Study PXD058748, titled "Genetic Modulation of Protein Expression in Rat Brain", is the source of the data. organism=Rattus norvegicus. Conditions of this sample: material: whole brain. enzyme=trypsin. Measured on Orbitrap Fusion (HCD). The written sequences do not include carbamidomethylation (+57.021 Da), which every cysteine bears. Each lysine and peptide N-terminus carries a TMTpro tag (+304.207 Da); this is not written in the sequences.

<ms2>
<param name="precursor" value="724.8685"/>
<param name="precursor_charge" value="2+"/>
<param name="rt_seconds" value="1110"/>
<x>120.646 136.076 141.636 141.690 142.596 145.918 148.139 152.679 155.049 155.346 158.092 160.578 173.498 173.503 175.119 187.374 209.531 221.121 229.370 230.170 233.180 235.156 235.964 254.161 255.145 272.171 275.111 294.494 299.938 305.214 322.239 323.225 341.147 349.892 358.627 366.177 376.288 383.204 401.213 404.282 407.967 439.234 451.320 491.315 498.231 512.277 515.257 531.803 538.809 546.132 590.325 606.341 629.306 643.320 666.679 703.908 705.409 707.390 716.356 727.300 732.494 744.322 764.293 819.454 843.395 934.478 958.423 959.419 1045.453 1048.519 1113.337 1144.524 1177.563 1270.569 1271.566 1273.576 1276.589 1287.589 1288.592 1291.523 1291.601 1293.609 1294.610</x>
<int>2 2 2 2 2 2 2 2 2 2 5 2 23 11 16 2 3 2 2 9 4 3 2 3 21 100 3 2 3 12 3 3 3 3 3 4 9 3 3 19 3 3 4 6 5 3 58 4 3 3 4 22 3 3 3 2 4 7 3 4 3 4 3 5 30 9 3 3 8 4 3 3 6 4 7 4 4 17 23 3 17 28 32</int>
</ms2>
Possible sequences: {"VSDVNDNEPR": "99%"}
Modified residues: only the fixed ones | Elemental formula: C53[13C]7H98N16[15N]2O23 | Theoretical neutral mass: 1447.7228 Da | Precursor mass error: -0.2 ppm | Cleavages seen: 9 of 9 | Measured neutral mass: 1447.722 Da
Peaks accounted for:
| m/z | ion |
|---|---|
| 175.12 | y1 |
| 272.17 | y2 |
| 401.21 | y3 |
| 515.26 | y4 |
| 744.32 | y6 |
| 843.40 | y7 |
| 958.42 | y8 |
| 1045.45 | y9 |
| 404.28 | b1 |
| 491.32 | b2 |
| 606.34 | b3 |
| 705.41 | b4 |
| 819.45 | b5 |
| 934.48 | b6 |
| 1048.52 | b7 |
| 1177.56 | b8 |
| 158.09 | y1-NH3 |
| 254.16 | y2-H2O |
| 255.15 | y2-NH3 |
| 383.20 | y3-H2O |
| 498.23 | y4-NH3 |
| 727.30 | y6-NH3 |
| 376.29 | a1 |
| 716.36 | parent-NH3++ |
| 341.15 | int. NEP |
| 305.21 | cleaved tag |
| 959.42 | y8 M+1 |